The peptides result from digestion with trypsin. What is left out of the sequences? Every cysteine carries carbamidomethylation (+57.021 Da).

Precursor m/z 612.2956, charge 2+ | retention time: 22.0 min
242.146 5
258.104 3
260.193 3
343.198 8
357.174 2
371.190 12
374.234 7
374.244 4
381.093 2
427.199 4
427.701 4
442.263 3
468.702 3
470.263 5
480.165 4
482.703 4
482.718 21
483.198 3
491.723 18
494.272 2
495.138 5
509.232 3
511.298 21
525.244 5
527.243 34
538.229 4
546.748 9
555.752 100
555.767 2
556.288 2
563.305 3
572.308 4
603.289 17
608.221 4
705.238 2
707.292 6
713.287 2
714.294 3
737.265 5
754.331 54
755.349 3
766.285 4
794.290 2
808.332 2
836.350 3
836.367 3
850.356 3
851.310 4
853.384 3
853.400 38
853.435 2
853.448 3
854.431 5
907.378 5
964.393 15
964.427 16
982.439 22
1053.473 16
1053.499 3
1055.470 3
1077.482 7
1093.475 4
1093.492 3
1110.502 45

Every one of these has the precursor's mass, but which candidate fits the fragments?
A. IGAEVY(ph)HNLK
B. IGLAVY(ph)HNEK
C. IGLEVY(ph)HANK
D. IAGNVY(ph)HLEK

A = IGAEVY(ph)HNLK.

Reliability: secure
Assignments: y9(2+) = 555.752 | y5 = 754.331 | y9 = 1110.502 | y6 = 853.400 | y8(2+) = 527.243 | y7 = 982.439 | y7-H2O(2+) = 482.718 | y4 = 511.298 | y7(2+) = 491.723 | precursor-H2O(2+) = 603.289 | y8 = 1053.473 | y7-H2O = 964.427 | b8 = 964.393 | b4 = 371.190 | y9-H2O(2+) = 546.748 | a4 = 343.198 | b9 = 1077.482 | b5 = 470.263 | internal-Y(ph)HN = 495.138 | b3 = 242.146 | internal-Y(ph)HNL = 608.221 | y9-NH3 = 1093.475 | b8(2+) = 482.703 | internal-VY(ph)H = 480.165 | y3 = 374.244 | y6(2+) = 427.199 | a5 = 442.263 | precursor-H3PO4(2+) = 563.305 | y6-NH3 = 836.367 | b7 = 850.356 | y2 = 260.193 | b6 = 713.287 | internal-Y(ph)H = 381.093 | y4-NH3 = 494.272 | internal-GAEV = 357.174